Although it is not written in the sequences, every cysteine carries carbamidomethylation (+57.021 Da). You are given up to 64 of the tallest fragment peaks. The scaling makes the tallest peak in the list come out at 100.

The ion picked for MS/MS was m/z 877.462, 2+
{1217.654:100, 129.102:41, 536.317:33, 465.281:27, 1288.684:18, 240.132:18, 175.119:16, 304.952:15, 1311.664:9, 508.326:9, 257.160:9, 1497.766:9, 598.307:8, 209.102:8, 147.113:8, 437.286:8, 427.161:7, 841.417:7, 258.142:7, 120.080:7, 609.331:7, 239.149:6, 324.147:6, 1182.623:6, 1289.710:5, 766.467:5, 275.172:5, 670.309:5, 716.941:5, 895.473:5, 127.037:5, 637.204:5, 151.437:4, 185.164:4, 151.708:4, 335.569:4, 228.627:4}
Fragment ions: 147.113 [y1], 275.172 [y2], 598.307 [y4], 1182.623 [y9], 1311.664 [y10], 1497.766 [y12], 257.160 [b2], 129.102 [y1-H2O], 258.142 [y2-NH3], 239.149 [b2-H2O], 240.132 [b2-NH3], 670.309 [b6-NH3]
Candidate: KQSVEDILKDHWQK (0.99)
Modifications: none | Molecular formula: C78H124N22O24 | Bonds covered: 6 of 13 | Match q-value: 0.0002 | Protein: Phosphoglucomutase-1 (Pgm1, Q9D0F9)

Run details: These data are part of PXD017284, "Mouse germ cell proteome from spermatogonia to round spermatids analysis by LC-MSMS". Source species: Mus musculus. Protease: trypsin. Instrument: Q Exactive HF; fragmentation: HCD.